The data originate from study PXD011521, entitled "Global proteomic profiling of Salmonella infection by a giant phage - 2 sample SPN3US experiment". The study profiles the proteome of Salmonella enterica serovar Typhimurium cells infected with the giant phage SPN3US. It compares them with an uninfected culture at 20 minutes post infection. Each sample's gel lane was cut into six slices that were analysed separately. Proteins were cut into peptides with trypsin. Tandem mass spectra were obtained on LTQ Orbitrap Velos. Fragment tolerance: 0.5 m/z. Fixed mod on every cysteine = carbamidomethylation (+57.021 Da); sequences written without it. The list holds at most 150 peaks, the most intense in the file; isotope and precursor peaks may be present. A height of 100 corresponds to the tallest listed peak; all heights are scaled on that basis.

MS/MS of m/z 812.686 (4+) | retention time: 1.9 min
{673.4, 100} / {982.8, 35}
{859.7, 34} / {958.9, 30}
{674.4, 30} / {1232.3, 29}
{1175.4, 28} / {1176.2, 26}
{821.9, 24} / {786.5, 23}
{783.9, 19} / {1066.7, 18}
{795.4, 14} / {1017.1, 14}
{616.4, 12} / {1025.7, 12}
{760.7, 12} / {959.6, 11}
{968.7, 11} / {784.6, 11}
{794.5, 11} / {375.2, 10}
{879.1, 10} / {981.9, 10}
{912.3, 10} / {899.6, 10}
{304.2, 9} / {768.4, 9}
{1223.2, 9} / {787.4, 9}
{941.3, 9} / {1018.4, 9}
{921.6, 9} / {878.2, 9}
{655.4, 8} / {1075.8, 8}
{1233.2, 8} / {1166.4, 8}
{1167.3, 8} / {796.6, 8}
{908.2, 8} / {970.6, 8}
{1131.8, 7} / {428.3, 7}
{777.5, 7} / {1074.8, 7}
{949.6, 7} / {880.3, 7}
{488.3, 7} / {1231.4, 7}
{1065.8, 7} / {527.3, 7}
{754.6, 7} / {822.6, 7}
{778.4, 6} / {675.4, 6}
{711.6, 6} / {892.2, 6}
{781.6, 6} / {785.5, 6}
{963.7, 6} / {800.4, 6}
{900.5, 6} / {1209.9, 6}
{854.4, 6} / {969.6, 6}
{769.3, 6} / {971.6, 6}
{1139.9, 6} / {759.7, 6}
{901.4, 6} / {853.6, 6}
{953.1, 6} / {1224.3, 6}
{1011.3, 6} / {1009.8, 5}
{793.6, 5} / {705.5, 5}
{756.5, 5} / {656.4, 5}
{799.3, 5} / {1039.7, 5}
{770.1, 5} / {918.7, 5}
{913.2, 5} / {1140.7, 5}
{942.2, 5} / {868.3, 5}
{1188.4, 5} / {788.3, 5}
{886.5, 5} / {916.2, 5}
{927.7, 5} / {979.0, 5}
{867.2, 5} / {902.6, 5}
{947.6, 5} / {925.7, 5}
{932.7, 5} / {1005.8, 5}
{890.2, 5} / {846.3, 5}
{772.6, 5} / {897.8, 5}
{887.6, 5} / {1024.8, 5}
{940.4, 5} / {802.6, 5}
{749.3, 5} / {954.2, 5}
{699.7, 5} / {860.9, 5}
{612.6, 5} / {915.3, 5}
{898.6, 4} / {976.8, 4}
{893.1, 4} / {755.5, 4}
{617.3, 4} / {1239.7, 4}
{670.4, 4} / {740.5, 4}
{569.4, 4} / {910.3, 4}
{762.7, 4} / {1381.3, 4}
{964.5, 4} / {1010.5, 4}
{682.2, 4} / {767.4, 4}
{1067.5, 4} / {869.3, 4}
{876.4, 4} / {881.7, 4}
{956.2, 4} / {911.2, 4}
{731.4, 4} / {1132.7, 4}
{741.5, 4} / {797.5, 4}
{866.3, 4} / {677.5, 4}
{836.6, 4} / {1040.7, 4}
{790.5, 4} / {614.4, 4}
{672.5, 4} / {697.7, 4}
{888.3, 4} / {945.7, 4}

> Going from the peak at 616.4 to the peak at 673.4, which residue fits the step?
Peak-to-peak difference 57.0; matches glycine (G), residue mass 57.0.

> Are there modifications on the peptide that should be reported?
No modifications to list.

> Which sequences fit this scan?
SLNLVSEQLLAANGLNHQDLFAILGQLAER
How sure: 99%

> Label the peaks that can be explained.
m/z 304.2: y(2)
m/z 375.2: y(3)
m/z 488.3: y(4)
m/z 616.4: y(5)
m/z 673.4: y(6)
m/z 786.5: y(7)
m/z 899.6: y(8)
m/z 970.6: y(9)
m/z 428.3: b(4)
m/z 527.3: b(5)
m/z 614.4: b(6)
m/z 1239.7: b(12)
m/z 1175.4: b(22)^2
m/z 655.4: y(6)-H2O
m/z 768.4: y(7)-H2O
m/z 879.1: y(24)^3 or b(17)-H2O^2
m/z 617.3: y(5)+i
m/z 674.4: y(6)+i
m/z 769.3: y(7)-H2O+i
m/z 787.4: y(7)+i
m/z 900.5: y(8)+i
m/z 971.6: y(9)+i

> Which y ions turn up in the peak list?
y2, y3, y4, y5, y6, y7, y8 and y9.

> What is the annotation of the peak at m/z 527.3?
The signal at m/z 527.3 is annotated b(5): the first 5 residues (SLNLV), charge 1+.

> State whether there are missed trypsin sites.
Zero.